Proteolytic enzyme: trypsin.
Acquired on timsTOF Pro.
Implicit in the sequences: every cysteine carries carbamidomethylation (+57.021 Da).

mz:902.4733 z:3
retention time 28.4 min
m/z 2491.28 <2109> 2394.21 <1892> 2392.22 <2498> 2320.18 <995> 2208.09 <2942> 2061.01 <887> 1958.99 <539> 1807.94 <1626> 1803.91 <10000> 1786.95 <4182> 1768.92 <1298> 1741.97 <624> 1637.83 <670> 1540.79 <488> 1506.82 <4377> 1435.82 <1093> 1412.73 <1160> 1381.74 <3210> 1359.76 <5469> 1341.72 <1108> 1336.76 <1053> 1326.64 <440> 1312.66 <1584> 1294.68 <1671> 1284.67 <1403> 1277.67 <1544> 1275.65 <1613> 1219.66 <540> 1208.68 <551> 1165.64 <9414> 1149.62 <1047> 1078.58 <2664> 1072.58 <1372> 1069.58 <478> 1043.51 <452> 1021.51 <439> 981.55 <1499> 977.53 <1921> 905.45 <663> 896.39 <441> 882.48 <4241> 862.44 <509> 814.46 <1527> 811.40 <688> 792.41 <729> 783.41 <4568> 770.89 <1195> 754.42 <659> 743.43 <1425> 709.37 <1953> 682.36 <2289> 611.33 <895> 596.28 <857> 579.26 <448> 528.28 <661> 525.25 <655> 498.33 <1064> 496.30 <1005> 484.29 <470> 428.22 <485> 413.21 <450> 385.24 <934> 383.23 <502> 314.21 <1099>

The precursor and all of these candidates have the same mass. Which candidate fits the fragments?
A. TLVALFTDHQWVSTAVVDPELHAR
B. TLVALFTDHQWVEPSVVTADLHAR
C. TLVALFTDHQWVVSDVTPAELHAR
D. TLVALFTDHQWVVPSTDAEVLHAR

B, namely TLVALFTDHQWVEPSVVTADLHAR. b and y ions with a match: 10 for A, 19 for B, 10 for C and 10 for D.

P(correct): 0.99
Peaks accounted for:
1165.64: y11
783.41: y7
882.48: y8
2208.09: y19
2392.22: y21
682.36: y6
2491.28: y22
1294.68: y12
1312.66: b11
1277.67: y12-NH3
981.55: y9
1284.67: a11
770.89: b13++
314.21: b3
498.33: b5
496.30: y4
385.24: b4
611.33: y5
2061.01: y18
1637.83: b14
383.23: PSVV internal
1540.79: b13
413.21: VEPS internal